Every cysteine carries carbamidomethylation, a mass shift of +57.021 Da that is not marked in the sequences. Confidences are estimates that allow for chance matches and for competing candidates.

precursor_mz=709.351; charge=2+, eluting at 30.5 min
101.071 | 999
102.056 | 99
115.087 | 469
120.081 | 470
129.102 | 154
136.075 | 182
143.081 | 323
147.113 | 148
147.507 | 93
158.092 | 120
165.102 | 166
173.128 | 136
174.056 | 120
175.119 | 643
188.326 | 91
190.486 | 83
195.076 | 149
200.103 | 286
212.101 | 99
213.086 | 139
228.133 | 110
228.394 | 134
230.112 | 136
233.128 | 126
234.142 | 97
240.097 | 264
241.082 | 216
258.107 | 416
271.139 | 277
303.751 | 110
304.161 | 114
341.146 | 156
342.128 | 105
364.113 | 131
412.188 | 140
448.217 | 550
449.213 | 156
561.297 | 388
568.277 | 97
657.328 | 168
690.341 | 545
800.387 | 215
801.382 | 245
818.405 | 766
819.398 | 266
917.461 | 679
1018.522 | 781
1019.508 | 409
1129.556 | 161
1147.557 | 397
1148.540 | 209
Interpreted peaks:
ion	m/z
imm Q	101.071
imm E	102.056
a2	115.087
b2	143.081
y1-NH3	158.092
y1	175.119
internal-AQ	200.103
internal-VQ	228.133
internal-QE-CO	230.112
internal-QE-H2O	240.097
internal-QE	258.107
b3	271.139
y2	304.161
y4	448.217
y5	561.297
y6	690.341
y7-H2O	800.387
y7	818.405
y8	917.461
y9	1018.522
y10-H2O	1129.556
y10	1147.557
Likeliest peptide: AAQETVQELGSER
Confidence in the match: 0.99
Molecular formula: C57H96N18O24 | Calculated mass: 1416.6845 Da | Matched intensity: 65% | Bonds covered: 10 of 12 | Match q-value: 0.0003 | Residues the ladder does not order: G10-S11

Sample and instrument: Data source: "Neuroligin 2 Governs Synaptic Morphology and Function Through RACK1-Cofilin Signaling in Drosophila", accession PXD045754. Taxon: Drosophila melanogaster. The sample: extract: affinity pull-down. Proteolysis: trypsin. For these measurements the instrument was Q Exactive and fragmentation was done by HCD.